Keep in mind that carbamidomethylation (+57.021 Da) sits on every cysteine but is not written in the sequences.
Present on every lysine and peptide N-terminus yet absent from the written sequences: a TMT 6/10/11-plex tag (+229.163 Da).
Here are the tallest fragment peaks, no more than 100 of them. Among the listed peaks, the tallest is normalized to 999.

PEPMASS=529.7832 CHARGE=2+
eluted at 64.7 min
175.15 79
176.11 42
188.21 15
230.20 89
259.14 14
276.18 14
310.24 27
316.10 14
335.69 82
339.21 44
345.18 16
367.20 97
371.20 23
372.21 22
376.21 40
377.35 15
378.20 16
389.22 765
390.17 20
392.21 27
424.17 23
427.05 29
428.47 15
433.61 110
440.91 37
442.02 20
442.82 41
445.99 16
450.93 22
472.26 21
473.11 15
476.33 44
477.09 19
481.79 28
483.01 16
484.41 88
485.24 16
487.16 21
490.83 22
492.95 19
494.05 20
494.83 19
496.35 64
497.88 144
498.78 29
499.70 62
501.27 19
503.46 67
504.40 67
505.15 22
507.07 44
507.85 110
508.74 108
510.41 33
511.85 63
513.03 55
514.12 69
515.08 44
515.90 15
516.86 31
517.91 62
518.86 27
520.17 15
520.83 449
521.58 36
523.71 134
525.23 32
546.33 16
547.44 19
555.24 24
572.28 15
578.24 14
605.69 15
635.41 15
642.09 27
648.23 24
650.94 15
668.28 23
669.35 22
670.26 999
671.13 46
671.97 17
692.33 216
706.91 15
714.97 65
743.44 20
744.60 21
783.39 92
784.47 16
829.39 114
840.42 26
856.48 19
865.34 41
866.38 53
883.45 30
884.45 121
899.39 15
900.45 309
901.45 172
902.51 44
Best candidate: HGMDLTR
Certainty: confident
Modifications: only the fixed ones | Chemical formula: C41[13C]4H76N13[15N]O13S | Calculated mass: 1057.5542 Da | Error: -2.2 ppm | Bond coverage: 6 of 6 | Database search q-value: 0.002 | Termini: one end was not made by the enzyme | Order not shown by the fragments: none
Matched peaks:
175.15  y1
389.22  y3
692.33  y6
367.20  b1
424.17  b2
555.24  b3
670.26  b4
335.69  b4²⁺
783.39  b5
884.45  b6
371.20  y3-H2O
866.38  b6-H2O
339.21  a1
520.83  prec-H2O²⁺
390.17  y3 13C
671.13  b4 13C
784.47  b5 13C

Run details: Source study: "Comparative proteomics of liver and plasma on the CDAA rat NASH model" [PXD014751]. The sample was obtained from Rattus norvegicus. Experimental condition: strain: Han Wistar (RjHan:WI); time: 12 weeks on diet; diet: CDAA and CSAA animals mixed in one TMT plex. For digestion, trypsin was used. Measured on Orbitrap Fusion Lumos (CID). Expect fragment mass errors of up to 0.5 m/z.